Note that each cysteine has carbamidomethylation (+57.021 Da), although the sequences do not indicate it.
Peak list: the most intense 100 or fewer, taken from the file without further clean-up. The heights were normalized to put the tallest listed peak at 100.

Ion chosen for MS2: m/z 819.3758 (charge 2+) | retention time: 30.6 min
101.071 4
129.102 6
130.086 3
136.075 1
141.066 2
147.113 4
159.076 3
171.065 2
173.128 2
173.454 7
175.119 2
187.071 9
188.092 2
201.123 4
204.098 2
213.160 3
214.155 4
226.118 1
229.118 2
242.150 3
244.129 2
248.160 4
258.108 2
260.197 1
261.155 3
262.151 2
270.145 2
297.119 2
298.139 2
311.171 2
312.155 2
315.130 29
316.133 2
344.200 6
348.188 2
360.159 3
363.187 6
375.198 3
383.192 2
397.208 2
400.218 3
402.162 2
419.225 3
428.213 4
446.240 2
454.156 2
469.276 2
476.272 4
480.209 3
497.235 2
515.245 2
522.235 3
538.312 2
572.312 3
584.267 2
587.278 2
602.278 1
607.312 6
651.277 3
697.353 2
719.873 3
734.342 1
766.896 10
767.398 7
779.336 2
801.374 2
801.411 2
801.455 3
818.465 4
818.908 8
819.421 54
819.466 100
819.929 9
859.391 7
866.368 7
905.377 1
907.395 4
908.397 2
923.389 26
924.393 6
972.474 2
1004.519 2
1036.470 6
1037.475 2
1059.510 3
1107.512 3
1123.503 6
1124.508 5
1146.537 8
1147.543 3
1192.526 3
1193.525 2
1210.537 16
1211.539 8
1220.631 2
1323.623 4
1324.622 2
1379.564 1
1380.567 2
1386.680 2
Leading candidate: GEQISSIGSQEM(+15.99)NNK - 0.99
Modifications: oxidation on M12
Chemical formula: C64H108N20O28S
Calculated mass: 1636.7363 Da
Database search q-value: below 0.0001
What each peak is: 101.071 imm. Q; 129.102 y1-H2O; 130.086 y1-NH3; 147.113 y1; 159.076 a2; 173.128 internal IS-CO; 187.071 b2; 201.123 internal IS; 214.155 internal QI-CO; 242.150 internal QI; 244.129 y2-NH3; 258.108 internal EQ; 261.155 y2; 297.119 b3-H2O; 315.130 b3; 316.133 b3 iso1; 375.198 y3; 400.218 a4; 402.162 internal GSQE; 428.213 b4; 497.235 b5-H2O; 515.245 b5; 522.235 y4; 584.267 b6-H2O; 587.278 y5-CH4SO; 602.278 b6; 651.277 y5; 697.353 b7-H2O; 779.336 y6; 859.391 y8-CH4SO; 866.368 y7; 905.377 y8-H2O; 923.389 y8; 924.393 y8 iso1; 972.474 y9-CH4SO; 1036.470 y9; 1037.475 y9 iso1; 1059.510 y10-CH4SO; 1123.503 y10; 1124.508 y10 iso1; 1146.537 y11-CH4SO; 1147.543 y11-CH4SO iso1; 1192.526 y11-H2O; 1193.525 y11-H2O iso1; 1210.537 y11; 1211.539 y11 iso1; 1323.623 y12; 1324.622 y12 iso1

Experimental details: The study's record names Sulfurospirillum multivorans and Sulfurospirillum cavolei NBRC 109482. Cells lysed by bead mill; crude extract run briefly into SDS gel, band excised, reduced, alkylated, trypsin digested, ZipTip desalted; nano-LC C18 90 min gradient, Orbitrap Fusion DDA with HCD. Sample conditions: material: cells; extract: crude extract, short SDS gel cleanup. Protein digestion was performed with trypsin. Instrument: Orbitrap Fusion; fragmentation: HCD.